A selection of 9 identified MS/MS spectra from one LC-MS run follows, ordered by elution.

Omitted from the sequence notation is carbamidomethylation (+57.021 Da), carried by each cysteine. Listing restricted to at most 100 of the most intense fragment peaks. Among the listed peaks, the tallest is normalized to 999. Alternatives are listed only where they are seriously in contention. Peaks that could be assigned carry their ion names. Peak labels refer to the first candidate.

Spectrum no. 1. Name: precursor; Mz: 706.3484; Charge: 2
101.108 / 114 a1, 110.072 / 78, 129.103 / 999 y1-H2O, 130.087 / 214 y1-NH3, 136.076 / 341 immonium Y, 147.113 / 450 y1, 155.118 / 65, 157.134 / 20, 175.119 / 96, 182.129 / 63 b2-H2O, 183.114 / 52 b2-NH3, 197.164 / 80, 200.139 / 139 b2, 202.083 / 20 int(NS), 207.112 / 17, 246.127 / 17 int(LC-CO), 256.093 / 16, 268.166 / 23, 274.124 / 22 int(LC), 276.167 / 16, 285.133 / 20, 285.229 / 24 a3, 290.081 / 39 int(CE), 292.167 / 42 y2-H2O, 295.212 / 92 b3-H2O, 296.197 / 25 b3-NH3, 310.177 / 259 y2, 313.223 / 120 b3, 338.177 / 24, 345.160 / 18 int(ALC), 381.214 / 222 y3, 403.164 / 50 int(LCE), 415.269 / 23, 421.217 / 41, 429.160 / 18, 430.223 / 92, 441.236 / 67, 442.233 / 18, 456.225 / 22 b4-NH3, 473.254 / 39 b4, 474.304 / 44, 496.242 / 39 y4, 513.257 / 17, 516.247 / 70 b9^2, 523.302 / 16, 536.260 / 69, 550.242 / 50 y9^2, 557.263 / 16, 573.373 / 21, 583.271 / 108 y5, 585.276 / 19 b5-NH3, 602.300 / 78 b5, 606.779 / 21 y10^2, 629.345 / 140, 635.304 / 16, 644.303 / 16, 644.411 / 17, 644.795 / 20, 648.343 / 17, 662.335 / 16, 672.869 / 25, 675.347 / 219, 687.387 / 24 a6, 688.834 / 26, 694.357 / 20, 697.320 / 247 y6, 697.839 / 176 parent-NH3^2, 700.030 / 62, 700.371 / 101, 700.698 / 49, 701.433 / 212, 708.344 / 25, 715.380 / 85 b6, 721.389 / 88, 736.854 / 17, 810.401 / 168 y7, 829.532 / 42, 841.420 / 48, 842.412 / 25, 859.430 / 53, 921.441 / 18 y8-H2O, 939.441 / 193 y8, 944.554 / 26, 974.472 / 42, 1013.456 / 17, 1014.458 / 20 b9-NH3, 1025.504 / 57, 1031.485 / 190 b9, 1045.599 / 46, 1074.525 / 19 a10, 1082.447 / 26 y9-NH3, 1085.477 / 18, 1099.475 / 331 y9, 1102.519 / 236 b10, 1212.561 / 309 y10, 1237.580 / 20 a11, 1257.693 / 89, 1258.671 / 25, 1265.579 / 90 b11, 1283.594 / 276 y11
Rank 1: KALCEINSDAYK (0.99)
Modified residues: only the fixed ones | Calculated monoisotopic mass: 1410.6813 Da | Mass error: +0.7 ppm | Explained intensity: 72% | Precursor neutral mass: 1410.682 Da

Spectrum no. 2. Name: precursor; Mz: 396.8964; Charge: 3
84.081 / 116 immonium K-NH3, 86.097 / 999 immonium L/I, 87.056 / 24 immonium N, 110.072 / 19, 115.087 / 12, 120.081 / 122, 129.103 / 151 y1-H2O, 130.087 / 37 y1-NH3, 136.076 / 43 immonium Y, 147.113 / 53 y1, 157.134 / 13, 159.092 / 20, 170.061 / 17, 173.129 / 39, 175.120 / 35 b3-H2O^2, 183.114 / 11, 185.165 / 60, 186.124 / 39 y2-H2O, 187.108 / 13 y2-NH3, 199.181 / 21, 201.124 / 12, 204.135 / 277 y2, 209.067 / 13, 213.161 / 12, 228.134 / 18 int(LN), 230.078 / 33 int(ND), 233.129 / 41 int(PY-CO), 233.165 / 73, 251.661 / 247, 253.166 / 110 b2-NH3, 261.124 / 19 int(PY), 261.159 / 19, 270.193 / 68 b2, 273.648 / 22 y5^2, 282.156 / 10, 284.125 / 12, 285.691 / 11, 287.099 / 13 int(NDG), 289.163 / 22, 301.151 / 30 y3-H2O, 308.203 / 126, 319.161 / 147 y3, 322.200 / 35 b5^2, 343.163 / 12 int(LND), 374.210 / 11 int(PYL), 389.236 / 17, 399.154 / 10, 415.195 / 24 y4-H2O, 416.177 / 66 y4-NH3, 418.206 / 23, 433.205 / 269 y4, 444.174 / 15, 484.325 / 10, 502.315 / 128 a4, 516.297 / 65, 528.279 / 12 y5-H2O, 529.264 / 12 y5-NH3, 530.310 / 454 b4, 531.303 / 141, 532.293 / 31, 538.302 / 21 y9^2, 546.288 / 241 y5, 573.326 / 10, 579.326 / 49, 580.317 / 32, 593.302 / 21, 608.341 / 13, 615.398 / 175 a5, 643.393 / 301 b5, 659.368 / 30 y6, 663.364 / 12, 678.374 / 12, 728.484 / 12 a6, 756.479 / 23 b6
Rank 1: IRPYLLNDGK (0.99)
Modified residues: none | Calculated monoisotopic mass: 1187.6663 Da | Mass error: +0.9 ppm | Explained intensity: 75% | Precursor neutral mass: 1187.667 Da

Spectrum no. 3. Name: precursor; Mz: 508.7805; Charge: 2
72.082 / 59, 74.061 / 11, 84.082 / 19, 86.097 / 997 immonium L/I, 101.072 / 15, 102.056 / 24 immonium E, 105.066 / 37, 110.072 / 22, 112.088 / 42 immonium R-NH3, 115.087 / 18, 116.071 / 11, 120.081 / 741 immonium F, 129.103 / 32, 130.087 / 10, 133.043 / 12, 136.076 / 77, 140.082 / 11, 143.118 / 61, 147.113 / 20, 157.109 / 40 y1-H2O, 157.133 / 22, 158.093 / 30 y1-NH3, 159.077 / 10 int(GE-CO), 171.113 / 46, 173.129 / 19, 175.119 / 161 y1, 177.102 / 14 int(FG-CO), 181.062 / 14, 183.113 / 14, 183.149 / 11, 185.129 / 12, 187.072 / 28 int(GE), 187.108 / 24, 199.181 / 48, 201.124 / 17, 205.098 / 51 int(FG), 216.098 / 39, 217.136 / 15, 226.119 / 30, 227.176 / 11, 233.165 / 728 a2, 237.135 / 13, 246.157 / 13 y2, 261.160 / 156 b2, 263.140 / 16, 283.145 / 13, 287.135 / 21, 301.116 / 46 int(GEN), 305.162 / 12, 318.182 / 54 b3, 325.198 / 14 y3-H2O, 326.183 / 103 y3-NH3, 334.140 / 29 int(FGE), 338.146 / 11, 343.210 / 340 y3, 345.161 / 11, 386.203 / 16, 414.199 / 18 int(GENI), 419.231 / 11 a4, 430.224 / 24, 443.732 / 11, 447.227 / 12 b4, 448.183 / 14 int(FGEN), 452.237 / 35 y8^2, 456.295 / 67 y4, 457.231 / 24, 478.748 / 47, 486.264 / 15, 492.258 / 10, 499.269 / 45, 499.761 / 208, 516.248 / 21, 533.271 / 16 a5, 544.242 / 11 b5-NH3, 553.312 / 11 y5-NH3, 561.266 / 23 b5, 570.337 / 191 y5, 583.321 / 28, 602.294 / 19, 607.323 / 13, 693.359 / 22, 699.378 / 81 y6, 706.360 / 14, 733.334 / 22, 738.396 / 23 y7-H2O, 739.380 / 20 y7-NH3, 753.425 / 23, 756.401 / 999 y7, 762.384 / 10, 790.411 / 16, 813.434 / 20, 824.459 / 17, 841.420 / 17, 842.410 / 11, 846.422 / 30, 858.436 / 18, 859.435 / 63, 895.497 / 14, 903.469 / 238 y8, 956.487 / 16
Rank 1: LFGENIPAR (0.99)
Modified residues: none | Calculated monoisotopic mass: 1015.5451 Da | Mass error: +1.3 ppm | Explained intensity: 77% | Precursor neutral mass: 1015.546 Da

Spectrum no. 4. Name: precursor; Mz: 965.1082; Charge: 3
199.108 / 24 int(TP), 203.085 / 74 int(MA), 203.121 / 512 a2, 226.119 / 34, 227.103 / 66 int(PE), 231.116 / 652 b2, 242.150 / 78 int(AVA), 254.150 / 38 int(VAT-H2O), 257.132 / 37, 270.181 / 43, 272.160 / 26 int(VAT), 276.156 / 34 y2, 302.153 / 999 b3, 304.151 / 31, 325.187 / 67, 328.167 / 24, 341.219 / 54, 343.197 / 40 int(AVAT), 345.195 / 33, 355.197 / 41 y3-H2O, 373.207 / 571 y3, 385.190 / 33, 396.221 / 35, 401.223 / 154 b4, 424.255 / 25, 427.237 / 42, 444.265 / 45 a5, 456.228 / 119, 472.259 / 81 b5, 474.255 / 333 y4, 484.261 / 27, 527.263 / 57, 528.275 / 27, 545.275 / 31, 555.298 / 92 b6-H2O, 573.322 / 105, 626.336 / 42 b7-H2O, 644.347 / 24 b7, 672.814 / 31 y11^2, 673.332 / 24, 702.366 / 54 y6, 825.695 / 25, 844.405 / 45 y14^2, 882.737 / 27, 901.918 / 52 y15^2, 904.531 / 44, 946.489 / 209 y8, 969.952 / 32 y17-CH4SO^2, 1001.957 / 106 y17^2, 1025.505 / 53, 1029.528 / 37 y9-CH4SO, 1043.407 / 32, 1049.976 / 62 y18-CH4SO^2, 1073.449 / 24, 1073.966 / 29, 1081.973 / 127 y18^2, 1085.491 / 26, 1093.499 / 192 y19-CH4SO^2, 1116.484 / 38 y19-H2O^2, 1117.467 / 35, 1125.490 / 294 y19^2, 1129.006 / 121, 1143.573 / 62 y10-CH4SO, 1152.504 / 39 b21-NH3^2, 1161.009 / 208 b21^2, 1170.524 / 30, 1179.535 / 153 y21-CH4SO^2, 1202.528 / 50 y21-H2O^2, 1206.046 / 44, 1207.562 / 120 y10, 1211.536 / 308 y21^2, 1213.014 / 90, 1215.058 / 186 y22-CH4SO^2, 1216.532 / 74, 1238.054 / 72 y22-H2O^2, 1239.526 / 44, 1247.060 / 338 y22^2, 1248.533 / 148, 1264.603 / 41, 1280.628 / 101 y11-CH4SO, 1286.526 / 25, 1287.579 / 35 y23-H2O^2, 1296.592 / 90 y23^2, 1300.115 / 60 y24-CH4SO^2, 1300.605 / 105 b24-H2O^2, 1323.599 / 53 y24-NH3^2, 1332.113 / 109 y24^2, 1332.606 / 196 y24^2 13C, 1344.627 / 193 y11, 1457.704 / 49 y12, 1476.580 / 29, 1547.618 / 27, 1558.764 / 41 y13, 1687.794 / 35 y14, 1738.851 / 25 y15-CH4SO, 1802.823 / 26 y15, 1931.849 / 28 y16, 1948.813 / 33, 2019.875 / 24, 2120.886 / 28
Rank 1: VMAVATASCAEDETIHNM[Oxidation]PFEVTPEK (0.99)
Modified residues: oxidation on M18 | Calculated monoisotopic mass: 2892.2980 Da | Mass error: +1.7 ppm | Explained intensity: 81% | Precursor neutral mass: 2892.303 Da

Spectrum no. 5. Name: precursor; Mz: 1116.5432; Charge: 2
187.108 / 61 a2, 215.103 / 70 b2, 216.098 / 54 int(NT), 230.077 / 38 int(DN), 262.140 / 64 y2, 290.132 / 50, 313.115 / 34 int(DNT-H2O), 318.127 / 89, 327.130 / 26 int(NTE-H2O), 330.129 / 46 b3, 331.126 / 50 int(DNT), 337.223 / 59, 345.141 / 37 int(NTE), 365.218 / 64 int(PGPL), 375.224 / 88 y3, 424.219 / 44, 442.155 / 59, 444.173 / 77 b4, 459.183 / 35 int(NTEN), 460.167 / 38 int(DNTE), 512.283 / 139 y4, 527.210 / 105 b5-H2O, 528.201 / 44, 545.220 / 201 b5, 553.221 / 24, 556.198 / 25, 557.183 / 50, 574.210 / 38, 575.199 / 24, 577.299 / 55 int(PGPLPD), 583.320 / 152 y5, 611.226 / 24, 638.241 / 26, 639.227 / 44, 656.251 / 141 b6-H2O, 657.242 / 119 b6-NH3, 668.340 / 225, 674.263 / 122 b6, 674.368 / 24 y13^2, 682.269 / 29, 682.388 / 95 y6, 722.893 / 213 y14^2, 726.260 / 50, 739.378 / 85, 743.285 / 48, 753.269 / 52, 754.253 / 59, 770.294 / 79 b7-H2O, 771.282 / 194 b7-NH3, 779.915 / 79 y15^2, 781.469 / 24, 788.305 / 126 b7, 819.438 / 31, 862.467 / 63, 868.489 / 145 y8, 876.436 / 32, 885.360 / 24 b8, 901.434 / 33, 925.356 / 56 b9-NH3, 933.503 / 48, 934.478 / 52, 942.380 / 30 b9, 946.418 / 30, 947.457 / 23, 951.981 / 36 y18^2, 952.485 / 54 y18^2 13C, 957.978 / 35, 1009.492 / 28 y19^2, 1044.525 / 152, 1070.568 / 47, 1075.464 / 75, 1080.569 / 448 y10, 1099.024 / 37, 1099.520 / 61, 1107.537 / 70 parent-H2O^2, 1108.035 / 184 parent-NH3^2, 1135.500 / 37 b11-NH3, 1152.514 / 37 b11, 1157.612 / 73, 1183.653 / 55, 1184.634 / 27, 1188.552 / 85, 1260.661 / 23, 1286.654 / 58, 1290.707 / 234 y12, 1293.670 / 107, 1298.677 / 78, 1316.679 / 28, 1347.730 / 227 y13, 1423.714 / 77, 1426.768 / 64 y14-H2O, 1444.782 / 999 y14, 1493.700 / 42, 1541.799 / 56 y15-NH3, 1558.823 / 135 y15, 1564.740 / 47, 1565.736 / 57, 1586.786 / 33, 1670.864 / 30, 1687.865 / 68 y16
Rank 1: DVDNTENPGPLPDSVVAHLDK (0.99)
Modified residues: none | Calculated monoisotopic mass: 2231.0706 Da | Mass error: +0.6 ppm | Explained intensity: 67% | Precursor neutral mass: 2231.072 Da
Another precursor seems to contribute: MWINTYHELPAHAPFGGYK (2+), giving b2 318.127, y4 424.219, y6 668.340, y7 739.378, y8 876.436, b7 946.418, y10 1044.525, b8 1075.464, y11 1157.612, b9 1188.552, y12 1286.654, y13 1423.714, b12 1493.700, b13 1564.740, y14 1586.786

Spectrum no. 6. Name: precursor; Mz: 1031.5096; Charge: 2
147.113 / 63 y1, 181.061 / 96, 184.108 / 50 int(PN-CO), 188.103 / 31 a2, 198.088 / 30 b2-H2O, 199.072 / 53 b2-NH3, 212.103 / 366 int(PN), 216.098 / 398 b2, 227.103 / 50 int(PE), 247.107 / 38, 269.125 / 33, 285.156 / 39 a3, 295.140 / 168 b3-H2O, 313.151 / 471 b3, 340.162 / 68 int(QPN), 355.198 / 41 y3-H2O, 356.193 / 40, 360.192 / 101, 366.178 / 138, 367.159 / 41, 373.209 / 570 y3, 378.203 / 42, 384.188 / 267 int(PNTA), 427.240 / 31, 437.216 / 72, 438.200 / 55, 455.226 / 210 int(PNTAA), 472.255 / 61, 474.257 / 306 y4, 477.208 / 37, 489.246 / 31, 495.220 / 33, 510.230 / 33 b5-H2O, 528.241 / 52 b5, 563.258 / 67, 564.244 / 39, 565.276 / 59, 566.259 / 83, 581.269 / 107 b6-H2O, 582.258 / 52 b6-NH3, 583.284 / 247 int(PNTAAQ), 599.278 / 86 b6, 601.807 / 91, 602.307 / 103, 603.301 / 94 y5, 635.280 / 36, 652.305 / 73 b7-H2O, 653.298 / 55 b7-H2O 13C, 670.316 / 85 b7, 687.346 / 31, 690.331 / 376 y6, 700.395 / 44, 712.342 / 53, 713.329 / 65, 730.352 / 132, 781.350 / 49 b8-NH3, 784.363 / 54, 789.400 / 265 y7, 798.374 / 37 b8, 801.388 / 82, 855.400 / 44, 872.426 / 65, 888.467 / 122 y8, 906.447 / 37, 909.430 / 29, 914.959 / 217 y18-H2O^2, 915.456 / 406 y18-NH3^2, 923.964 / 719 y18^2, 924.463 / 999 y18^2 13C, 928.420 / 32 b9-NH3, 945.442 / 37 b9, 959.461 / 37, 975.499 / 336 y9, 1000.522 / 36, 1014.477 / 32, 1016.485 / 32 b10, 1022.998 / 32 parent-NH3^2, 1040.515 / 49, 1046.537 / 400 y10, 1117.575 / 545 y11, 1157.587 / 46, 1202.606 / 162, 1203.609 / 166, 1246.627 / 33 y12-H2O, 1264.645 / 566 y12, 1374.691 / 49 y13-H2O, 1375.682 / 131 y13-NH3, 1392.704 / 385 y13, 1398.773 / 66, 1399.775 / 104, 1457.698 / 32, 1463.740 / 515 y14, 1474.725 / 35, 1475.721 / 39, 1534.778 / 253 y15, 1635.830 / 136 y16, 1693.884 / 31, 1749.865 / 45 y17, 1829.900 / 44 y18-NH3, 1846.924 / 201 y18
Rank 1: SQPNTAAQFAASVVSETPEK (0.99)
Modified residues: none | Calculated monoisotopic mass: 2061.0015 Da | Mass error: +1.5 ppm | Explained intensity: 80% | Precursor neutral mass: 2061.005 Da

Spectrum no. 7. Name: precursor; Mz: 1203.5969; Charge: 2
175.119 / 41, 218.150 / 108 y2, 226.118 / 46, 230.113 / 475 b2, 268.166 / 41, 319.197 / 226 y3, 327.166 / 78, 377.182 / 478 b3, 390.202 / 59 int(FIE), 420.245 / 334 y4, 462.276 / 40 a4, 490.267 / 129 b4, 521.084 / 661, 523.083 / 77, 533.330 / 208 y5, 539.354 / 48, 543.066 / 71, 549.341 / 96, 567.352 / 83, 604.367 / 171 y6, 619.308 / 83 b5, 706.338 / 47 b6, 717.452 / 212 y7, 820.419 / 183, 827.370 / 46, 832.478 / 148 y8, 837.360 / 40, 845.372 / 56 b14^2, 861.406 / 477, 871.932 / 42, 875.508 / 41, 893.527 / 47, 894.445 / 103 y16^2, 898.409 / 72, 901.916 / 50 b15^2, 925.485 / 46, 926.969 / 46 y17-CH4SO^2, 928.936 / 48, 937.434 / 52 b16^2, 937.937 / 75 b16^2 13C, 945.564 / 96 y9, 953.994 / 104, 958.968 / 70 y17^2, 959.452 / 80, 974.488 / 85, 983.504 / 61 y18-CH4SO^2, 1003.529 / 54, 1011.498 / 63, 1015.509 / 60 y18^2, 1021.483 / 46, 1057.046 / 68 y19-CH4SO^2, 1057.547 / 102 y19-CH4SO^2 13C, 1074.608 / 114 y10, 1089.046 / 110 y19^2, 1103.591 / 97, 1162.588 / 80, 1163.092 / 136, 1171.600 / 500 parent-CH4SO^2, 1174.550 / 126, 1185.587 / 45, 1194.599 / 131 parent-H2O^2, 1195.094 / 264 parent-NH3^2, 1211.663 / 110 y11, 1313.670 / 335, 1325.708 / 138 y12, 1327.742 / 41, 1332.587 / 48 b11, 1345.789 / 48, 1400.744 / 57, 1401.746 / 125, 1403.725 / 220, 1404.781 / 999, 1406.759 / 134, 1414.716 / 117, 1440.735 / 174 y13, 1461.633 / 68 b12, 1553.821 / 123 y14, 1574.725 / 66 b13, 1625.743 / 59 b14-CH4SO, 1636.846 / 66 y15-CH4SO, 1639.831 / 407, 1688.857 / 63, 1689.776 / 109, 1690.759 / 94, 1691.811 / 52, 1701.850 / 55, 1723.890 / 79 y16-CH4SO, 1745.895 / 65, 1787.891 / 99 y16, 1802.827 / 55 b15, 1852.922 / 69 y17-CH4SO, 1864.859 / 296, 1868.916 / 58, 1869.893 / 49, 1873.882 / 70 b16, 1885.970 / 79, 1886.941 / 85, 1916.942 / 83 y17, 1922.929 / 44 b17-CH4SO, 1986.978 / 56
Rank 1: TQFIESM[Oxidation]LDNHEIDLALTTAK (0.99)
Modified residues: oxidation on M7 | Calculated monoisotopic mass: 2405.1784 Da | Mass error: +0.3 ppm | Explained intensity: 47% | Precursor neutral mass: 2405.179 Da

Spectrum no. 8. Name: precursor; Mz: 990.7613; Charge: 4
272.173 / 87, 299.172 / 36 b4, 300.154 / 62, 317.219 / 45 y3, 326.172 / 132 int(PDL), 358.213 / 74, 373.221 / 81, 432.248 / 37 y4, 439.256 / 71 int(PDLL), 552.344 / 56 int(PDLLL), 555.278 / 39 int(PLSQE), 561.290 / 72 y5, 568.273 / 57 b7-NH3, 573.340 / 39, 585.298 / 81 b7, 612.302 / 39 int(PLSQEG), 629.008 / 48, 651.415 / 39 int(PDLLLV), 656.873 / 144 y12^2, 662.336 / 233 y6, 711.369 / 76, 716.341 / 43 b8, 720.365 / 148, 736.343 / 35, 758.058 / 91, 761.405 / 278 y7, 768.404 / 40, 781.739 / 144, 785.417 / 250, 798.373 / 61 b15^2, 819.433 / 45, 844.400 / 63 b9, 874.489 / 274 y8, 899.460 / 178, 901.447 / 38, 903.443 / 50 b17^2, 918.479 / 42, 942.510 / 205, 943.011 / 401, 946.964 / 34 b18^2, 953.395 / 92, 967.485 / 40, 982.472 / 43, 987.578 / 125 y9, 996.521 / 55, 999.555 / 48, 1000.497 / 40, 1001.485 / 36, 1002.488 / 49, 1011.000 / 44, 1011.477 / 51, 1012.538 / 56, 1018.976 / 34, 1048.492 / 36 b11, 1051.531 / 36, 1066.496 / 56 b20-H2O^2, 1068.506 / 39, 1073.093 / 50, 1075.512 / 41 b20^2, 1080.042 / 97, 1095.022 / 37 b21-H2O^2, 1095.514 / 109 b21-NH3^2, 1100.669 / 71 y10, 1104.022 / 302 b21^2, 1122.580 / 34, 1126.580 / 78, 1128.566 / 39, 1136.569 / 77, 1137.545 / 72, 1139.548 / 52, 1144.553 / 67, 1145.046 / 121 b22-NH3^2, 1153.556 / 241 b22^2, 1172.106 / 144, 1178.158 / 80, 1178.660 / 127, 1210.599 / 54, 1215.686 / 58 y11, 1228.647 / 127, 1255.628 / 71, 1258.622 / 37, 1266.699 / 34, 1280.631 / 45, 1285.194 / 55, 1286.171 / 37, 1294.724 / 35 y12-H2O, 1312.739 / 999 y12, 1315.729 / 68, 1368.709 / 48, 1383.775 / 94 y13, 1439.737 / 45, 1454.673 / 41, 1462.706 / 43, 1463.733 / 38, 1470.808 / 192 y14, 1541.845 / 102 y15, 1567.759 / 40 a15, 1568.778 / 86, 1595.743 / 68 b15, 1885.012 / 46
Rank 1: AVGATNAMQGFNNYRPLSQEGVIASAPDLLLVTEDGIK (0.99)
Modified residues: none | Calculated monoisotopic mass: 3959.0099 Da | Mass error: +1.6 ppm | Explained intensity: 50% | Precursor neutral mass: 3959.016 Da

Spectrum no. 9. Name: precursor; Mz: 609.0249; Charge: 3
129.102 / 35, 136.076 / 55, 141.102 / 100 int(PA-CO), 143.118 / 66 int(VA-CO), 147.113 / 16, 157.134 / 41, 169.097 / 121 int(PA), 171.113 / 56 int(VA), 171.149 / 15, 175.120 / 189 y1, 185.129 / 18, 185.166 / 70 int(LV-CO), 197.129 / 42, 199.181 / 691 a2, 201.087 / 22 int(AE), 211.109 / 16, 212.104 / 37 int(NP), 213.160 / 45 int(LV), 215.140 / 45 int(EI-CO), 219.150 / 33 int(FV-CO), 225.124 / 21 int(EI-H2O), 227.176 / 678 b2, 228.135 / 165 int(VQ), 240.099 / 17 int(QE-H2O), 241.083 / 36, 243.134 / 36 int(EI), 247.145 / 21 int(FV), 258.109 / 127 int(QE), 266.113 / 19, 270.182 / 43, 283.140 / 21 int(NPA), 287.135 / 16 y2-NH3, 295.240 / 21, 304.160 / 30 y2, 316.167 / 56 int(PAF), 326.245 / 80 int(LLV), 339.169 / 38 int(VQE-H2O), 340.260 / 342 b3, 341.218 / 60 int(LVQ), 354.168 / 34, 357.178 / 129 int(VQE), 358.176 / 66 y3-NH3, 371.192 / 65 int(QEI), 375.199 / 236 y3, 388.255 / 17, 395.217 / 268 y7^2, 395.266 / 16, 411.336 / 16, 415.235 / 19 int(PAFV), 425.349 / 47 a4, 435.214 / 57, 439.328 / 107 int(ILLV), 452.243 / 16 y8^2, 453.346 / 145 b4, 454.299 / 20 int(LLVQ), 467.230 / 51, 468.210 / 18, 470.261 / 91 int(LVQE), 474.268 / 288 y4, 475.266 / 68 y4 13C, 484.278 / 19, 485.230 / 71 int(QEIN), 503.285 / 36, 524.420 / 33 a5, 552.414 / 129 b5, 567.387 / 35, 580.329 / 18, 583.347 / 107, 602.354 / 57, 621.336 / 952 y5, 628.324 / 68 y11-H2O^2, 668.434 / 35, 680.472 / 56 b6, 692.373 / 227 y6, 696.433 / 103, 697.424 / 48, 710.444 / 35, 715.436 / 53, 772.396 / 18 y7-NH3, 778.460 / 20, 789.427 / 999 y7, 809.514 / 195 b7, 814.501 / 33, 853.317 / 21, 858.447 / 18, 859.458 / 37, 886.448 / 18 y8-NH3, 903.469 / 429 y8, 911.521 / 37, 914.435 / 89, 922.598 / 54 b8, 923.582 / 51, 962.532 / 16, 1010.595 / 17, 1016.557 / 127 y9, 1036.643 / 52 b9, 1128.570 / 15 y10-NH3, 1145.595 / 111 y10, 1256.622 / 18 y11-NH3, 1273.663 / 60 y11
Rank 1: LILLVQEINPAFVAER (0.99)
Modified residues: none | Calculated monoisotopic mass: 1824.0509 Da | Mass error: +1.1 ppm | Explained intensity: 85% | Precursor neutral mass: 1824.053 Da

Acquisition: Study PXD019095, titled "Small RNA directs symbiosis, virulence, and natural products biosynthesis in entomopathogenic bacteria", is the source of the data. Sample source (organism): Photorhabdus laumondii. Protein cleavage by trypsin. Mass spectrometer: Q Exactive.